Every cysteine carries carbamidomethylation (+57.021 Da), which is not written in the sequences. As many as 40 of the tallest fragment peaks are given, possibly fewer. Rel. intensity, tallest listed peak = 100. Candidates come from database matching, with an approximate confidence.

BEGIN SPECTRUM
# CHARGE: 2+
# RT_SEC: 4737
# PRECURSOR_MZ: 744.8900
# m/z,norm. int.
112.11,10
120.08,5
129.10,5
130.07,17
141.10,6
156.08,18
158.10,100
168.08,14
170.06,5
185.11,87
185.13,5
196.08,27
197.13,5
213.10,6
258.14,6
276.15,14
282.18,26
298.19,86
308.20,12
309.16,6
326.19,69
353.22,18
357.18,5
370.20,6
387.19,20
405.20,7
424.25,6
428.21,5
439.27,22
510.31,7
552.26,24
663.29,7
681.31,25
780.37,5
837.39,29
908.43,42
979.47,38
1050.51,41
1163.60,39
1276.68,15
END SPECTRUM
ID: (+26.02)-WLLAAAGVEFEEK
P(correct): 0.70
Alternatives: anything else (0.30)
Precursor neutral mass: 1487.765 Da
Assigned peaks:
276.15: y_2
405.20: y_3
552.26: y_4
681.31: y_5
780.37: y_6
837.39: y_7
908.43: y_8
979.47: y_9
1050.51: y_10
1163.60: y_11
1276.68: y_12
213.10: b_1
326.19: b_2
439.27: b_3
510.31: b_4
129.10: y_1-H2O
258.14: y_2-H2O
387.19: y_3-H2O
663.29: y_5-H2O
185.11: a_1
298.19: a_2
185.13: int(LA)
357.18: int(AGVE)
120.08: imm F

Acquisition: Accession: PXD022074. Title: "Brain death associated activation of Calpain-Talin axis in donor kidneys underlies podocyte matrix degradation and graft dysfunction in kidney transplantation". Organism of origin: Homo sapiens. Sample conditions: run type: fraction series; material: kidney cortex biopsy, pooled; fraction: gel slice 19. The protease here was trypsin. The instrument in this experiment was Q Exactive HF.